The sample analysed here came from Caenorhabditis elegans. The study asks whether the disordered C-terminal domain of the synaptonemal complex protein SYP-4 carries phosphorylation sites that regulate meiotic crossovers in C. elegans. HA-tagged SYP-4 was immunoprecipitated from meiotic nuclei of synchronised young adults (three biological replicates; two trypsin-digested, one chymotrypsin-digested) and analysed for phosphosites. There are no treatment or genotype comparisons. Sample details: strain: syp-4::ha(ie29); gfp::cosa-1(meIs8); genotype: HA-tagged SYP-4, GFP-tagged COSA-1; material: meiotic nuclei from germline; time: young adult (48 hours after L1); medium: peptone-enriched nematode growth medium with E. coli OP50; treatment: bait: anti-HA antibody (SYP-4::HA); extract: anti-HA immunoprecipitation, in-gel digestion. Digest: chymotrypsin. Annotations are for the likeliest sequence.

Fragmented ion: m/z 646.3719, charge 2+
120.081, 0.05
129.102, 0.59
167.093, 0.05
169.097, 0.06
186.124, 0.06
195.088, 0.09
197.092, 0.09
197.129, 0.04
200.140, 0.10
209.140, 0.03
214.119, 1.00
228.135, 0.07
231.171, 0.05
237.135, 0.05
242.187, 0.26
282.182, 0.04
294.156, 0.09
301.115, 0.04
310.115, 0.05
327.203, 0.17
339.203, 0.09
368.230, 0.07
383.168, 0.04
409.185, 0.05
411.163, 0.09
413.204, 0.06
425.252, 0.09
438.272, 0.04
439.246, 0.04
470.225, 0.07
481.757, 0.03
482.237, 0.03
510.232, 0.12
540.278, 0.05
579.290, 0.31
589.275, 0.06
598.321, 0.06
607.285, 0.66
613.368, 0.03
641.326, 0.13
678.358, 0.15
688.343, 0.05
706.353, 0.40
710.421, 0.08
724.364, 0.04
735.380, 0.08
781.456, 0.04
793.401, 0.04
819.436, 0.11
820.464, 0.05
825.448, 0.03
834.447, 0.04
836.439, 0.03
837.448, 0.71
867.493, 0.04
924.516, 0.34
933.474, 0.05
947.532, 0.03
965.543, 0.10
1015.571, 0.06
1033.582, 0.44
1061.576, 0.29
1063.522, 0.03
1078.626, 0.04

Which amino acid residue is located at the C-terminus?
Leucine or isoleucine, L/I.

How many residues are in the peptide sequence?
Peptide length = 12 residues.

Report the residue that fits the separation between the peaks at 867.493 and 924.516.
The distance between the peaks is 57.023, which fits the residue mass of glycine (G), 57.021.

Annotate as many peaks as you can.
y2 (231.171), y3 (368.230), y4 (425.252), y5 (540.278), y6 (641.326), y8 (837.448), y9 (965.543), y10 (1078.626), b2 (214.119), b3 (327.203), b8 (867.493), b9 (924.516), b10 (1061.576), y8-18 (819.436), y9-18 (947.532), b2-17 (197.092), b4-17 (438.272), a2 (186.124), a10 (1033.582), internal GH-28 (167.093), internal GH (195.088), internal PV (197.129), internal NL-28 (200.140), internal HV-28 (209.140), internal NL (228.135), internal HV (237.135), internal LK (242.187), internal GHV (294.156), internal DGH (310.115), internal DGHV (409.185), internal TDGH (411.163), internal PVTD (413.204), internal PVTDG (470.225), internal PVTDGH (607.285)

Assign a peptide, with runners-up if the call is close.
VNLKPVTDGHVL - 0.99

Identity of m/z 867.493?
The ion observed at m/z 867.493 is b8. It represents the first 8 residues (VNLKPVTD), charge 1+.

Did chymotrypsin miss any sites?
1, after L3.

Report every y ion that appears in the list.
y2, y3, y4, y5, y6, y8, y9 and y10.

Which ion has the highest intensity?
m/z 214.119 is identified as b2, representing the first 2 residues (VN), charge 1+.